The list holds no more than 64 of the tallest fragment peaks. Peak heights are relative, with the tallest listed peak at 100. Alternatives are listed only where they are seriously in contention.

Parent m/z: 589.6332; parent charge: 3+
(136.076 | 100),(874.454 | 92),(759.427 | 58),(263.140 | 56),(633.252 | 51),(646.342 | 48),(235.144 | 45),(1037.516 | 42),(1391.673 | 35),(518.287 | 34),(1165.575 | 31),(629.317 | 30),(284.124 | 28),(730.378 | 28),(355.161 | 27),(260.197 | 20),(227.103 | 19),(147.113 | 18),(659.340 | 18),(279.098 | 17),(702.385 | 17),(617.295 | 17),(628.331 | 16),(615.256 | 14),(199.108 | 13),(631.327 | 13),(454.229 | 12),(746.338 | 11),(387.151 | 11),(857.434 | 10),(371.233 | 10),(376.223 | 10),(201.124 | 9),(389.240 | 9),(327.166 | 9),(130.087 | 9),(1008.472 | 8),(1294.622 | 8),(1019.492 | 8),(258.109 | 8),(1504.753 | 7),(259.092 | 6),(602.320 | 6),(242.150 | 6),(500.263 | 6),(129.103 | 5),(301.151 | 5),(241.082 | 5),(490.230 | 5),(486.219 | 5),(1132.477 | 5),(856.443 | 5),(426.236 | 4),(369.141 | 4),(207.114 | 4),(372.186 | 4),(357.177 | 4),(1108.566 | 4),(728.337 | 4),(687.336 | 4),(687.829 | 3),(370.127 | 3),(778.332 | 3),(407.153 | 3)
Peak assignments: 147.113 (y(1) +K); 260.197 (y(2) +I); 389.240 (y(3) +E); 518.287 (y(4) +E); 646.342 (y(5) +Q); 759.427 (y(6) +L); 874.454 (y(7) +D); 1037.516 (y(8) +Y); 1165.575 (y(10) +GA); 1294.622 (y(11) +E); 1391.673 (y(12) +P); 1504.753 (y(13) +L); 263.140 (b(2) +VY); 376.223 (b(3) +L); 602.320 (b(5) +PE); 659.340 (b(6) +G); 730.378 (b(7) +A); 1008.472 (b(9) +YD); 129.103 (y(1)-H2O); 130.087 (y(1)-NH3); 371.233 (y(3)-H2O); 628.331 (y(5)-H2O); 629.317 (y(5)-NH3); 856.443 (y(7)-H2O); 857.434 (y(7)-NH3); 687.336 (y(12)-H2O++); 687.829 (y(12)-NH3++); 235.144 (a(2)); 702.385 (a(7)); 199.108 (int PE-CO); 227.103 (int PE); 241.082 (int EE-H2O); 242.150 (int LQ); 258.109 (int QE); 259.092 (int EE); 279.098 (int YD); 284.124 (int PEG); 355.161 (int PEGA); 357.177 (int DLQ); 369.141 (int QEE-H2O); 387.151 (int QEE); 486.219 (int DLQE); 633.252 (int PEGAYD); 136.076 (Imm-Y)
Call: VYLPEGAYDLQEEIK (very strong)
Modified residues: none | Elemental formula: C81H123N17O27 | Theoretical neutral mass: 1765.8774 Da | Precursor error: +0.2 ppm | Matched intensity: 87% | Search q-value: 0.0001 | From protein: Antichymotrypsin-2-like isoform X1 (LOC113492637, A0A7E5VCJ0) | Position in protein: 131-145 | Taxon: Trichoplusia ni | Order taken from the database: V1-Y2

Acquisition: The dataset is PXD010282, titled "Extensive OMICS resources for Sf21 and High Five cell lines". Organisms in this study: Spodoptera frugiperda and Trichoplusia ni. Recorded for this sample: strain: High Five; material: cells; extract: tryptic peptides, high pH reversed-phase prefractionated; method: MaxQuant Andromeda peak list, HCD FTMS. Enzyme: trypsin. Processing: isotope clusters collapsed and converted to charge 1; other peaks left as measured.